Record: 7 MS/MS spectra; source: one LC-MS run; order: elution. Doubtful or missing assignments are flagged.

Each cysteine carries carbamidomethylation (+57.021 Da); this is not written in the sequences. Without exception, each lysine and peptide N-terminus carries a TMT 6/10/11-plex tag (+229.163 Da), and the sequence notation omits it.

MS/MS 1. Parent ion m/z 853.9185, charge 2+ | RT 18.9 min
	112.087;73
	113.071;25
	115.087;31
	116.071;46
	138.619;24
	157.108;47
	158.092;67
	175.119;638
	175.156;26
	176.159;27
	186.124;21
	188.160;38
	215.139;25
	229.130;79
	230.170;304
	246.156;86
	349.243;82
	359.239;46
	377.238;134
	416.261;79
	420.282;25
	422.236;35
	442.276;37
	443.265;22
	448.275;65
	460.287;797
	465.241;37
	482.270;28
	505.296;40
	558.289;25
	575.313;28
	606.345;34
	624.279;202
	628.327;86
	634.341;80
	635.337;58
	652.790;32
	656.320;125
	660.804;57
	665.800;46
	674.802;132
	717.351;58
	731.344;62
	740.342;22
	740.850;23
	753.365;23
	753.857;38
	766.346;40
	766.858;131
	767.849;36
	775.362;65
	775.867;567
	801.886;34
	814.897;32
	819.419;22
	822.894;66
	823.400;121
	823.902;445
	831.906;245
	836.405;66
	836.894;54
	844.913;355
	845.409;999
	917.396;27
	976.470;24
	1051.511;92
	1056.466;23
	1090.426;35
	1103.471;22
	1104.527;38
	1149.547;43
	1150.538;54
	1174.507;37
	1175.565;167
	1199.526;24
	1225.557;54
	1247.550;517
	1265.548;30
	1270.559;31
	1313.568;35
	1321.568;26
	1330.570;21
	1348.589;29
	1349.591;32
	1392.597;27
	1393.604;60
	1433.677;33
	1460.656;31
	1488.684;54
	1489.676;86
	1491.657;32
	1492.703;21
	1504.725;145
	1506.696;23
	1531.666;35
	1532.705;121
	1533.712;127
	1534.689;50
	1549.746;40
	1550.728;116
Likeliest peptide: FAGEAGGYQDTIAR plus a sodium ion in place of a proton (+21.982 Da), site not determined - good
Peaks accounted for: y1 at 175.119, y2 at 246.156, y3 at 359.239, y4 at 460.287, y5 at 575.313, y10 at 1051.511, y13^2+ at 665.800, b1 at 377.238, b2 at 448.275, b3 at 505.296, b4 at 656.320, b10 at 1247.550, b11 at 1348.589, b13 at 1532.705, y1-H2O at 157.108, y1-NH3 at 158.092, y2-NH3 at 229.130, y4-H2O at 442.276, y4-NH3 at 443.265, y5-NH3 at 558.289, y13-NH3 at 1313.568, a1 at 349.243, a2 at 420.282, a4 at 628.327, a13 at 1504.725, precursor-H2O^2+ at 844.913, precursor-NH3^2+ at 845.409, internal TI at 215.139, Imm-R-NH3 at 112.087, whole tag at 230.170, b11 isotope at 1349.591, b13 isotope at 1533.712

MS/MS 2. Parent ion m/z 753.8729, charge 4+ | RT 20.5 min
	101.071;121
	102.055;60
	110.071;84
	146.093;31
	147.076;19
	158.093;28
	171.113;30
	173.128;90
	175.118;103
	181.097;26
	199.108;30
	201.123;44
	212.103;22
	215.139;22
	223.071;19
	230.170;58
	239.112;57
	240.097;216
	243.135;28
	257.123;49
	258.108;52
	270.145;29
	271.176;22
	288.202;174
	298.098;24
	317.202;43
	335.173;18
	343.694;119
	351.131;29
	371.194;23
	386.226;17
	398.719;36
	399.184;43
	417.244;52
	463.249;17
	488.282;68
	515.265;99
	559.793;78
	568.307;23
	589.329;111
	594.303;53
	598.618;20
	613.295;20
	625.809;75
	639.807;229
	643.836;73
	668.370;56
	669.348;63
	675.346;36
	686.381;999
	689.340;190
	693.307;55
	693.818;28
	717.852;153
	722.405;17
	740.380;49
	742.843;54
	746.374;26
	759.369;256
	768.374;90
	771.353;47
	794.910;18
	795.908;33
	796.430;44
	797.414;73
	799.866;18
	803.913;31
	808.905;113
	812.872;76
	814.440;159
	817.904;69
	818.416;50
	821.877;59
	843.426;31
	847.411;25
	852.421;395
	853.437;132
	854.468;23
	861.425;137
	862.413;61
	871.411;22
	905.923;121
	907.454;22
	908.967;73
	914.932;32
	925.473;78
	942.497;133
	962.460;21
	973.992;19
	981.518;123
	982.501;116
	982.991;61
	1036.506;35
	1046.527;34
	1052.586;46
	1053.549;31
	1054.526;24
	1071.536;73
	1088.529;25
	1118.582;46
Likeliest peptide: SCEP[+15.9949]GALQHCVGTVSIEQQPTAELR - fair
Peaks accounted for: y1 at 175.118, y2 at 288.202, y3 at 417.244, y4 at 488.282, y5 at 589.329, y6 at 686.381, y6^2+ at 343.694, y7 at 814.440, y8 at 942.497, y9 at 1071.536, y20^3+ at 746.374, b1 at 317.202, b8 at 1088.529, b9^2+ at 613.295, b10^2+ at 693.307, b11^2+ at 742.843, b12^2+ at 771.353, b13^2+ at 821.877, b14^2+ at 871.411, b15^2+ at 914.932, y1-NH3 at 158.093, y2-NH3 at 271.176, y6-H2O at 668.370, y6-NH3 at 669.348, y7-H2O at 796.430, y7-NH3 at 797.414, y7-H2O^2+ at 398.719, y8-NH3 at 925.473, b13-H2O^2+ at 812.872, b14-H2O^2+ at 862.413, b15-H2O^2+ at 905.923, b16-H2O^2+ at 962.460, internal PT-CO at 171.113, internal TV-CO at 173.128, internal PT-H2O at 181.097, internal PT at 199.108, internal TV at 201.123, internal IE-CO at 215.139, internal EQ-H2O at 240.097, internal IE at 243.135, internal QQ at 257.123, internal EQ at 258.108, internal PTA at 270.145, internal HC at 298.098, internal IEQ at 371.194, internal PTAE at 399.184, Imm-Q at 101.071, Imm-E at 102.055, Imm-H at 110.071, whole tag at 230.170

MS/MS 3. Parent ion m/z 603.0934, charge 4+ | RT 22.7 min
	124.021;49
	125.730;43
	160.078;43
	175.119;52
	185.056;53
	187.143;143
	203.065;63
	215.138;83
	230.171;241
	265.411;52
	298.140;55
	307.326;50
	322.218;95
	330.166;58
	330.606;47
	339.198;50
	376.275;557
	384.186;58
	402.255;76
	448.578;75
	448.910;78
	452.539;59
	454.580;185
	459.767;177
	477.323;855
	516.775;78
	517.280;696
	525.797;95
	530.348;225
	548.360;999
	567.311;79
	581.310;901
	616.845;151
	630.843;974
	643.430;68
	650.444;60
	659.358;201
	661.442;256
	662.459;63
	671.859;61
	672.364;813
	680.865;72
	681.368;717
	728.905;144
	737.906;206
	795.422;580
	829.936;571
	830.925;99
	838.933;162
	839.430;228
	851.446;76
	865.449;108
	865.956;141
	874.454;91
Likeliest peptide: DKTDDQVTIDSALATK as its M+1 isotope - firm
Elemental formula: C95[13C]12H181N22[15N]3O36 | Intensity explained: 84%
Peaks accounted for: y1 at 376.275, y2 at 477.323, y3 at 548.360, y4 at 661.442, b3^2+ at 402.255, b4^2+ at 459.767, b5^2+ at 517.280, b6^2+ at 581.310, b7^2+ at 630.843, b8^2+ at 681.368, b9^2+ at 737.906, b10^2+ at 795.422, b11^2+ at 838.933, b12^2+ at 874.454, y3-H2O at 530.348, y4-H2O at 643.430, y4-H2O^2+ at 322.218, b8-H2O^2+ at 672.364, b9-H2O^2+ at 728.905, b11-H2O^2+ at 829.936, b12-H2O^2+ at 865.449, internal DS-H2O at 185.056, internal TI-CO at 187.143, internal DS at 203.065, internal TI at 215.138, internal TID at 330.166, whole tag at 230.171, b11^2+ isotope at 839.430, b12-H2O^2+ isotope at 865.956

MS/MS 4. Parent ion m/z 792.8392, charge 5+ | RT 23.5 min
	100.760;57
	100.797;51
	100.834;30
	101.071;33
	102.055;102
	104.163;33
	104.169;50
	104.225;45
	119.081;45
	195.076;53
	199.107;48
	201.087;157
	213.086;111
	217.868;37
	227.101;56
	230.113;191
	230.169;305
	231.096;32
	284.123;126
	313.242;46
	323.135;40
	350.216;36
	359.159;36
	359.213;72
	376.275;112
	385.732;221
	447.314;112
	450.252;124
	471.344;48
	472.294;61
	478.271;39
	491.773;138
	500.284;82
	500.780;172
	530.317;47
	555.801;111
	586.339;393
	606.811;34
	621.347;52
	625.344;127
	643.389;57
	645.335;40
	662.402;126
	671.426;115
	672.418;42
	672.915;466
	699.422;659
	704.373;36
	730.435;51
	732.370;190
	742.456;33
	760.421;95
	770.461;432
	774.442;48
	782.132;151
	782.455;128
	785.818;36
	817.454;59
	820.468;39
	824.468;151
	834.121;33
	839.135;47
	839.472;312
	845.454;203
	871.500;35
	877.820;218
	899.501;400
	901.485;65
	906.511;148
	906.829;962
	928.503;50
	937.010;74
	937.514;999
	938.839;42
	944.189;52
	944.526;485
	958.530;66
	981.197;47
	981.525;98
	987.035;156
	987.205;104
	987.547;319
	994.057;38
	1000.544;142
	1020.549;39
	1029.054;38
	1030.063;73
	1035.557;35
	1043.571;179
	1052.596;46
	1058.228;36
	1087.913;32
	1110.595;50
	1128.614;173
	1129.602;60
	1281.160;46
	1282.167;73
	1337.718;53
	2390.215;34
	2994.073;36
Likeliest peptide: EIGGIAETQISDGDKIPETSDKPVESQAK as its M+1 isotope - firm
Elemental formula: C160[13C]16H292N38[15N]4O59 | Intensity explained: 69%
Peaks accounted for: y1 at 376.275, y2 at 447.314, y4 at 662.402, y8^2+ at 672.915, y9^2+ at 730.435, y11^2+ at 824.468, y13^2+ at 937.514, y13^3+ at 625.344, y14^2+ at 994.057, y15^3+ at 782.132, y16^3+ at 820.468, y17^3+ at 839.472, y18^3+ at 877.820, y19^3+ at 906.829, y20^3+ at 944.526, y21^3+ at 987.205, b1 at 359.213, b2 at 472.294, b4 at 586.339, b5 at 699.422, b6 at 770.461, b7 at 899.501, b8 at 1000.544, b9 at 1128.614, b15^2+ at 987.035, b16^2+ at 1043.571, y13-H2O^2+ at 928.503, b9-H2O at 1110.595, a5 at 671.426, internal PE-CO at 199.107, internal AE at 201.087, internal ET-H2O at 213.086, internal PE at 227.101, internal TQ at 230.113, internal ET at 231.096, internal DGDK at 645.335, Imm-Q at 101.071, Imm-E at 102.055, whole tag at 230.169, y21^3+ isotope at 987.547

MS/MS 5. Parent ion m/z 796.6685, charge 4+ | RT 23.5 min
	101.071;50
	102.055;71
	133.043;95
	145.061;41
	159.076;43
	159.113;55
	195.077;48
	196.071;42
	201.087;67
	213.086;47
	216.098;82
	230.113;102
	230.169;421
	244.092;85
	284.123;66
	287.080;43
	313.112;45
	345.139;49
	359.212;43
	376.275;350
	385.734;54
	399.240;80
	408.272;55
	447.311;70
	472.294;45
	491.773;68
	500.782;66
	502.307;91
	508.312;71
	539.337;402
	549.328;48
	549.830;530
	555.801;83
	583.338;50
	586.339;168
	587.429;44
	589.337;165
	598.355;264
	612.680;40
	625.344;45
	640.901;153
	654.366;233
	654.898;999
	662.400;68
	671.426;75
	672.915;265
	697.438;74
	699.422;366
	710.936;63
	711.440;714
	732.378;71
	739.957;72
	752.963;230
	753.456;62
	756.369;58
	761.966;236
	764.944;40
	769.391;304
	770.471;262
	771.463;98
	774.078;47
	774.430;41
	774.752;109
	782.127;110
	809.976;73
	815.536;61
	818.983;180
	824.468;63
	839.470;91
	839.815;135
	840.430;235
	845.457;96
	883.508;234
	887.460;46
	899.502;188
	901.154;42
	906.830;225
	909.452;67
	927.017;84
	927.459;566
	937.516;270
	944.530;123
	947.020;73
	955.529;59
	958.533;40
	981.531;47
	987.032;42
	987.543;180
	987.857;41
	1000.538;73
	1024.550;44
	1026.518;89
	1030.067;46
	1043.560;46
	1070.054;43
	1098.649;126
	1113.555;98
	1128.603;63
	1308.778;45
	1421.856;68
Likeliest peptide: KVEGPEPLLTNESGCSVSADDYK as its M+1 isotope - firm
Elemental formula: C129[13C]12H227N30[15N]3O47S | Intensity explained: 58%
Peaks accounted for: y1 at 376.275, y2 at 539.337, y3 at 654.366, y4 at 769.391, y5 at 840.430, y6 at 927.459, y7 at 1026.518, y8 at 1113.555, b1 at 587.429, b3 at 815.536, b3^2+ at 408.272, b6 at 1098.649, b6^2+ at 549.830, b7^2+ at 598.355, b8 at 1308.778, b8^2+ at 654.898, b9 at 1421.856, b9^2+ at 711.440, b10^2+ at 761.966, b11^2+ at 818.983, b12^2+ at 883.508, b13^2+ at 927.017, b14^2+ at 955.529, b17^2+ at 1128.603, y6-H2O at 909.452, b10-H2O^2+ at 752.963, b10-NH3^2+ at 753.456, b11-H2O^2+ at 809.976, b14-NH3^2+ at 947.020, b16-H2O^2+ at 1070.054, internal SG at 145.061, internal SA at 159.076, internal TN at 216.098, internal NE at 244.092, internal EGP at 284.123, internal TNE at 345.139, Imm-E at 102.055, Imm-C(cam) at 133.043, whole tag at 230.169

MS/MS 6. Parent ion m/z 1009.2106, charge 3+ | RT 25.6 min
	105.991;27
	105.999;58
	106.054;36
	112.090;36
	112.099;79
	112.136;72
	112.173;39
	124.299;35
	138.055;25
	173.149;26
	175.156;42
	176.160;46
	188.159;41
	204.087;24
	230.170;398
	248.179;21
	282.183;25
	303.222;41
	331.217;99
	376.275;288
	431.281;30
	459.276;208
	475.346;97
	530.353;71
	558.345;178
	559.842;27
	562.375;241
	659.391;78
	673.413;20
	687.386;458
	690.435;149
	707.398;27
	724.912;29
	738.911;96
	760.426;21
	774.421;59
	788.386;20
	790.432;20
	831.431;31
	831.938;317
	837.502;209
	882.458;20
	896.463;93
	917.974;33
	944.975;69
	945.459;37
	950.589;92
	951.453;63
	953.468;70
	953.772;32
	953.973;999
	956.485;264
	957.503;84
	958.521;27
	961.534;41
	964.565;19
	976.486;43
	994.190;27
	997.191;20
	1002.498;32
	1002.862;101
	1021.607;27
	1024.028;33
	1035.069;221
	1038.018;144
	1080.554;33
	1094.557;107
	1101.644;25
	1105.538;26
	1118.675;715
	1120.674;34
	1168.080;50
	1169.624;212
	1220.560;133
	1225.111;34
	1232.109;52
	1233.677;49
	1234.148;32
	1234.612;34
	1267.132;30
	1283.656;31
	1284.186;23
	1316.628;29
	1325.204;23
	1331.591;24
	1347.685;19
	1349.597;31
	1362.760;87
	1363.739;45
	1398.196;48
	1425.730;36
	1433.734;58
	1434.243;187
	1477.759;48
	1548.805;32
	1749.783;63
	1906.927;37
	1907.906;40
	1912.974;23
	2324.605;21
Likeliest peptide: TQVEPGDYKADEDPALFQSVK as its M+1 isotope - firm
Elemental formula: C127[13C]12H217N28[15N]3O43 | Intensity explained: 75%
Peaks accounted for: y1 at 376.275, y2 at 475.346, y3 at 562.375, y4 at 690.435, y5 at 837.502, y6 at 950.589, y8 at 1118.675, y8^2+ at 559.842, y10 at 1362.760, y11 at 1477.759, y12 at 1548.805, y14^2+ at 1035.069, y17^2+ at 1169.624, y18^2+ at 1234.148, y19^2+ at 1283.656, y20^2+ at 1347.685, b1 at 331.217, b2 at 459.276, b3 at 558.345, b4 at 687.386, b7 at 956.485, b9^2+ at 738.911, b10^2+ at 774.421, b11^2+ at 831.938, b12^2+ at 896.463, b13 at 1906.927, b13^2+ at 953.973, b14^2+ at 1002.498, b15^2+ at 1038.018, b16^2+ at 1094.557, b17^2+ at 1168.080, b18^2+ at 1232.109, y4-NH3 at 673.413, y8-NH3 at 1101.644, b13-H2O^2+ at 944.975, b13-NH3^2+ at 945.459, b19-NH3^2+ at 1267.132, a1 at 303.222, a2 at 431.281, a3 at 530.353, a4 at 659.391, precursor-H2O^3+ at 1002.862, internal PAL at 282.183, internal PGDYK at 790.432, whole tag at 230.170

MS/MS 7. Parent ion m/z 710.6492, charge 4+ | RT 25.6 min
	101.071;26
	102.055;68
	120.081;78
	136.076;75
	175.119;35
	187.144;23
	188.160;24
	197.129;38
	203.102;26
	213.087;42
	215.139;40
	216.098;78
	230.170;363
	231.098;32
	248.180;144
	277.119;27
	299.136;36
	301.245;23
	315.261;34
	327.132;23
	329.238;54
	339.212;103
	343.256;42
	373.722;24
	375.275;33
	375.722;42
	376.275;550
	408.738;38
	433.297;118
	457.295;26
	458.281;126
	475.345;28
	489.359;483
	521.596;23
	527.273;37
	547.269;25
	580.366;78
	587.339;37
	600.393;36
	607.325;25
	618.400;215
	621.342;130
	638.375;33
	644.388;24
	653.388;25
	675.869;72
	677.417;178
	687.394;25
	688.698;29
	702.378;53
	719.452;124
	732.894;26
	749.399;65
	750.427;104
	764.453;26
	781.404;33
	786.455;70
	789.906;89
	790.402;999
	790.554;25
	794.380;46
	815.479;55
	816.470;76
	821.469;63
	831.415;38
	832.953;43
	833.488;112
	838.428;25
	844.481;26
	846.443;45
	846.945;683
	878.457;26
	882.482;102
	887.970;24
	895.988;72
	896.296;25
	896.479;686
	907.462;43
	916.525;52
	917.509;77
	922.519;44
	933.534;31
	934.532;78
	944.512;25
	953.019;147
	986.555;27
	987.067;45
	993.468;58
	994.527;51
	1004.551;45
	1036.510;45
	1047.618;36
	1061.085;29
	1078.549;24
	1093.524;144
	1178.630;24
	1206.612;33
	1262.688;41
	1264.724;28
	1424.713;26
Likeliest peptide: VEYQEDKNDLVITNTELK as its M+1 isotope - firm
Elemental formula: C117[13C]12H211N26[15N]3O41 | Intensity explained: 68%
Peaks accounted for: y1 at 376.275, y2 at 489.359, y3 at 618.400, y4 at 719.452, y5 at 833.488, y6 at 934.532, y7 at 1047.618, b1 at 329.238, b2 at 458.281, b3 at 621.342, b4 at 749.399, b6 at 993.468, b7^2+ at 675.869, b8^2+ at 732.894, b9^2+ at 790.402, b10^2+ at 846.945, b11^2+ at 896.479, b12^2+ at 953.019, y3-H2O at 600.393, y5-H2O at 815.479, y5-NH3 at 816.470, y5-NH3^2+ at 408.738, y6-H2O at 916.525, y6-NH3 at 917.509, b9-H2O^2+ at 781.404, b10-NH3^2+ at 838.428, b11-NH3^2+ at 887.970, b12-NH3^2+ at 944.512, b13-H2O^2+ at 994.527, a1 at 301.245, internal IT-CO at 187.144, internal IT-H2O at 197.129, internal TE-CO at 203.102, internal TE-H2O at 213.087, internal IT at 215.139, internal TN at 216.098, internal TE at 231.098, Imm-Q at 101.071, Imm-E at 102.055, Imm-Y at 136.076, whole tag at 230.170

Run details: Species: Gallus gallus. Sample conditions: strain: specific-pathogen-free chicken; material: bursa of Fabricius; fraction: 8. Proteolysis was carried out with trypsin. Instrument used: Q Exactive Plus. Fragmentation used: HCD.